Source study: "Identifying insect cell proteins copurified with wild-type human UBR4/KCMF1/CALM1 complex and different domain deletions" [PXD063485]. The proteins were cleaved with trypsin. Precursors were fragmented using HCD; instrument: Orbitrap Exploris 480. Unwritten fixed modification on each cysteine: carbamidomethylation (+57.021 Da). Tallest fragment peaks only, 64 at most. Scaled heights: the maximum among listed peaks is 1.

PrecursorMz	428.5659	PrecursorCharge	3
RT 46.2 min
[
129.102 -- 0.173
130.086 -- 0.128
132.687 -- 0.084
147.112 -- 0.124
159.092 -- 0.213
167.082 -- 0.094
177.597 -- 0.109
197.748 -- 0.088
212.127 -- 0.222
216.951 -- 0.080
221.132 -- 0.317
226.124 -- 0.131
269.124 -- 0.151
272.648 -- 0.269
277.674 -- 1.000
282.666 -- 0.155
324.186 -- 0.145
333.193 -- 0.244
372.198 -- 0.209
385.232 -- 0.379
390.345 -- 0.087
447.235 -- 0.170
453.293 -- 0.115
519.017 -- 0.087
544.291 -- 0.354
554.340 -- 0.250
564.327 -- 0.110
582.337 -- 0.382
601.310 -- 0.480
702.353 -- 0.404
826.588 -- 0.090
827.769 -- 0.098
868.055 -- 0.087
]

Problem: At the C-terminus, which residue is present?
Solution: It is lysine (K).

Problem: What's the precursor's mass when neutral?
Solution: By the relation M = (m/z − 1.00728) × 3, M is 1282.676 Da.

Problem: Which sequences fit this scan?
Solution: TGRGPLTGPNWK
How sure: 0.99
Other contenders: -

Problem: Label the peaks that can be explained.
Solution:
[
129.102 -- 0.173 y1-H2O
130.086 -- 0.128 y1-NH3
132.687 -- 0.084 none
147.112 -- 0.124 y1
159.092 -- 0.213 imm W
167.082 -- 0.094 none
177.597 -- 0.109 b4-H2O++
197.748 -- 0.088 none
212.127 -- 0.222 none
216.951 -- 0.080 none
221.132 -- 0.317 none
226.124 -- 0.131 b5-H2O++
269.124 -- 0.151 int(GPN)
272.648 -- 0.269 y4++
277.674 -- 1.000 none
282.666 -- 0.155 b6-H2O++
324.186 -- 0.145 none
333.193 -- 0.244 y2
372.198 -- 0.209 b4
385.232 -- 0.379 none
390.345 -- 0.087 none
447.235 -- 0.170 y3
453.293 -- 0.115 none
519.017 -- 0.087 none
544.291 -- 0.354 y4
554.340 -- 0.250 a6
564.327 -- 0.110 b6-H2O
582.337 -- 0.382 b6
601.310 -- 0.480 y5
702.353 -- 0.404 y6
826.588 -- 0.090 none
827.769 -- 0.098 none
868.055 -- 0.087 none
]